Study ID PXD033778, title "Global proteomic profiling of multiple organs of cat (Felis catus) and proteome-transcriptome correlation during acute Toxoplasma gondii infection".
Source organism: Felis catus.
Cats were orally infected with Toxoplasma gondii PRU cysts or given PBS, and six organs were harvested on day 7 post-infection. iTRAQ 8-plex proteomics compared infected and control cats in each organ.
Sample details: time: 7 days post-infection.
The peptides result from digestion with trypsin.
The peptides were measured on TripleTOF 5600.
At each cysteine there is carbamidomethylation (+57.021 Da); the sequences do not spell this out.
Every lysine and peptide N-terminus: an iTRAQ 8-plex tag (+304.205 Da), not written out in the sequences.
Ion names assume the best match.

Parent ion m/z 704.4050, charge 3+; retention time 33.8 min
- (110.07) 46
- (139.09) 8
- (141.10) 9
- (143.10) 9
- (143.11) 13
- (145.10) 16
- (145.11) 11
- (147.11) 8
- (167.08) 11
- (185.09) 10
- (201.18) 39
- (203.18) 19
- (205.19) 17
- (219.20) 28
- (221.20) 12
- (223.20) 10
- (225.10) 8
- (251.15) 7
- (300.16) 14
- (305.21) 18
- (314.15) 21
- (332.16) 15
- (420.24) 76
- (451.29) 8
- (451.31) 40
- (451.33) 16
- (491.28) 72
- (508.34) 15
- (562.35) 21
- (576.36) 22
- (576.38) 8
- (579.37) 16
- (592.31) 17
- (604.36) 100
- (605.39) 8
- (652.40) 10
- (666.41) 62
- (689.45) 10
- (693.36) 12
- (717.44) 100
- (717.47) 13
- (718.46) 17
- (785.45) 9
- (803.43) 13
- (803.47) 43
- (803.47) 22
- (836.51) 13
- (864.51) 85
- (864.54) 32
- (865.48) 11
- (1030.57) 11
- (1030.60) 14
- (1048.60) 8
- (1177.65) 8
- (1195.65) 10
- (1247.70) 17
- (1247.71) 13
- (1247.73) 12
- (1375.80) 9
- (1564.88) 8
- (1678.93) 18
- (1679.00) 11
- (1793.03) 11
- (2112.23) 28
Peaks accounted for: 451.31 [y_1 +K]; 579.37 [y_2 +Q]; 666.41 [y_3 +S]; 803.47 [y_4 +H]; 1247.71 [y_8]; 420.24 [b_1 +D]; 491.28 [b_2 +A]; 604.36 [b_3 +I]; 717.44 [b_4 +L]; 864.51 [b_5 +F]; 1048.60 [b_7 +PS]; 562.35 [y_2-NH3]; 785.45 [y_4-H2O]; 1177.65 [b_8-H2O]; 576.36 [a_3]; 689.45 [a_4]; 185.09 [int(PS)]; 251.15 [int(IH)]; 332.16 [int(FPS)]; 110.07 [Imm-H]; 305.21 [whole tag]
Likeliest peptide: DAILFPSFIHSQK (0.85) or DALLFPSFIHSQK (0.15)
Modifications: only the fixed ones; Chemical formula: C85[13C]14H155N23[15N]2O25; Calculated mass: 2110.2036 Da; Mass error: -5.0 ppm; Intensity explained: 56%; Observed mass: 2110.193 Da